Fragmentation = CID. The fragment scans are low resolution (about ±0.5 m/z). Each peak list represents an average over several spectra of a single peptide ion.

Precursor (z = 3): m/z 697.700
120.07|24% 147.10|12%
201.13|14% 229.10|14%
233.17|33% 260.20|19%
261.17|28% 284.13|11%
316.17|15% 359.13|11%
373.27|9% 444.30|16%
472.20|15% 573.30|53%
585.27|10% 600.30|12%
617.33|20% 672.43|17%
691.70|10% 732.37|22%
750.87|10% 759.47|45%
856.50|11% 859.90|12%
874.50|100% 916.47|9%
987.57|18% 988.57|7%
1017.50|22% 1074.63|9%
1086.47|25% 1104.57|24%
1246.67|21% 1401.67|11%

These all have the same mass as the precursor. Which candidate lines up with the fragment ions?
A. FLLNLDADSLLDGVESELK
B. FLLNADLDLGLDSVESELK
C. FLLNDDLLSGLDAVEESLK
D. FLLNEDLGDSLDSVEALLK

D, which is FLLNEDLGDSLDSVEALLK. b and y ion matches: 5 for A, 5 for B, 5 for C and 18 for D.

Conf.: 99%
Fragment assignments: 874.50 -> y8; 573.30 -> y5; 759.47 -> y7; 233.17 -> a2; 261.17 -> b2; 1086.47 -> b10-H2O; 1104.57 -> b10; 120.07 -> immonium F; 732.37 -> b6; 1017.50 -> b9; 1246.67 -> y12; 617.33 -> b5; 260.20 -> y2; 987.57 -> y9; 672.43 -> y6; 444.30 -> y4; 600.30 -> b5-NH3 or b11-H2O^2; 147.10 -> y1; 859.90 -> b16^2 or y16^2; 856.50 -> y8-H2O; 1401.67 -> b13-H2O; 691.70 -> parent-H2O^3; 750.87 -> b14-H2O^2; 916.47 -> b17^2 or y17^2; 1074.63 -> y10; 373.27 -> y3; 988.57 -> y9 isotope